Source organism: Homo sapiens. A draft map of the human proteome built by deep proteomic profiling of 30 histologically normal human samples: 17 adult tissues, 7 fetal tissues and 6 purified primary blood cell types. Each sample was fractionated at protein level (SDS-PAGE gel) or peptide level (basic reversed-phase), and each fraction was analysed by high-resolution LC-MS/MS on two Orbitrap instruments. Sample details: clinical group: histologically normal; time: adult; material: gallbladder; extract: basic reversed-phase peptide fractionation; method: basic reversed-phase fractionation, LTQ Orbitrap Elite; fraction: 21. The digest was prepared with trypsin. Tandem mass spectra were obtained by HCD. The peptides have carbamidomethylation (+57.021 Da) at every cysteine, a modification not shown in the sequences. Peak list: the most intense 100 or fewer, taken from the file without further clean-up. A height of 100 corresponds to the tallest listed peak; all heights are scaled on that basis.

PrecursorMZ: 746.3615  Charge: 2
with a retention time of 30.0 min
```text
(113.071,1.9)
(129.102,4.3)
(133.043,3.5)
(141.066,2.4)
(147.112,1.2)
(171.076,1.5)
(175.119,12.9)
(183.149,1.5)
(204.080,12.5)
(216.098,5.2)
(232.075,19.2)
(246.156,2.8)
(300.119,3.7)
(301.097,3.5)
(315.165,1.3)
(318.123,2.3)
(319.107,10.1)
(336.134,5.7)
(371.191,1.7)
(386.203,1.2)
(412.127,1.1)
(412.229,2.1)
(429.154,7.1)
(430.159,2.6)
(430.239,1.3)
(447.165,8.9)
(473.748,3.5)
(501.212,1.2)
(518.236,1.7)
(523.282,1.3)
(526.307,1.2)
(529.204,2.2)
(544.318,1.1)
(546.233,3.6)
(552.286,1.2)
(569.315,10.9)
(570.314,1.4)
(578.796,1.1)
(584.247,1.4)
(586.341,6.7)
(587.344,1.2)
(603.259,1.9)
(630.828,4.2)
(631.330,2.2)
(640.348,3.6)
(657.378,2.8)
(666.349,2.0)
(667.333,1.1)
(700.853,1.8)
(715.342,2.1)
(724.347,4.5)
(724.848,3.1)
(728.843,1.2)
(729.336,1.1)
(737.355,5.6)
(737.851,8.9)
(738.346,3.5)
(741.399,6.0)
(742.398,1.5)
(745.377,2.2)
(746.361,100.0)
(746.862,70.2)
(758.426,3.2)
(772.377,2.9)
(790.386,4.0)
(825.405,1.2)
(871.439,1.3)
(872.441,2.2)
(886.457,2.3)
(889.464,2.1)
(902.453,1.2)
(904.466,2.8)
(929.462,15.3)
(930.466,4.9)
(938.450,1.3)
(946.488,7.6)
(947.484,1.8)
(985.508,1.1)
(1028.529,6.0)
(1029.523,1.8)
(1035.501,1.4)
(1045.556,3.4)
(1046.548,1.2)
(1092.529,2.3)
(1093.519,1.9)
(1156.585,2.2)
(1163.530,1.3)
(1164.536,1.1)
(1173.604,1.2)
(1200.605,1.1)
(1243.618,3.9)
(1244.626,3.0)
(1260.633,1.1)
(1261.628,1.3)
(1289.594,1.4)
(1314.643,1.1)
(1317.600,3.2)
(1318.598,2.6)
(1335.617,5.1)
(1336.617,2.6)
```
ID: CASQVGMTAPGTRR, almost certain
Mods: only the fixed ones
Monoisotopic mass: 1490.7082 Da
Share of listed intensity explained: 80%
From protein: Calponin-2 (CNN2, Q99439)
Protein positions: 215-228
Species: Homo sapiens
Measured neutral mass: 1490.708 Da
Order taken from the database: P10-R13
Matched peaks: 133.043 a1, 175.119 y1, 204.080 a2, 216.098 internal-SQ, 232.075 b2, 301.097 b3-H2O, 315.165 internal-SQV, 319.107 b3, 386.203 internal-ASQV, 412.229 internal-PGTR, 429.154 b4-H2O, 430.159 b4-H2O M+1, 447.165 b4, 473.748 y9++, 518.236 a5, 523.282 y10++, 529.204 b5-NH3, 546.233 b5, 569.315 y5-NH3, 570.314 y5-NH3 M+1, 578.796 y11-NH3++, 586.341 y5, 587.344 y5 M+1, 603.259 b6, 630.828 y12++, 631.330 y12++ M+1, 640.348 y6-NH3, 657.378 y6, 666.349 y13++, 737.355 precursor-H2O++, 737.851 precursor-NH3++, 738.346 precursor-NH3++ M+1, 741.399 y7-NH3, 742.398 y7-NH3 M+1, 746.361 precursor++, 746.862 precursor++ M+1, 758.426 y7, 872.441 y8-NH3, 889.464 y8, 929.462 y9-NH3, 930.466 y9-NH3 M+1, 946.488 y9, 947.484 y9 M+1, 1028.529 y10-NH3, 1045.556 y10, 1156.585 y11-NH3, 1173.604 y11, 1243.618 y12-NH3, 1244.626 y12-NH3 M+1, 1317.600 b13, 1318.598 b13 M+1